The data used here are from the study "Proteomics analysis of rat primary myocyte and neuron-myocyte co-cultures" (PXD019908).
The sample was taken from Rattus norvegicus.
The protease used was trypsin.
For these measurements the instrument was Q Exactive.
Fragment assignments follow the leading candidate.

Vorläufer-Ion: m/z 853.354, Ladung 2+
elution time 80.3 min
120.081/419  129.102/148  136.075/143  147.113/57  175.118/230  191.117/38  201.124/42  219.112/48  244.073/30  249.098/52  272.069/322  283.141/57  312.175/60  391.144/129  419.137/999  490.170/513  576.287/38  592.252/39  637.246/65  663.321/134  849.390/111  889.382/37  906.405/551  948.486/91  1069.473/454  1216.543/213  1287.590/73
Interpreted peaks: immonium F 120.081, immonium Y 136.075, y1 175.118, int(FA-CO) 191.117, int(FA) 219.112, a2 244.073, b2 272.069, y2 312.175, a3 391.144, b3 419.137, b4 490.170, y4 576.287, b5 637.246, y5 663.321, y7 849.390, y8-NH3 889.382, y8 906.405, y9 1069.473, y10 1216.543, y11 1287.590
Peptide candidates:
  C(cam)Q(-nh3)FAFYGGESTYHR: 0.75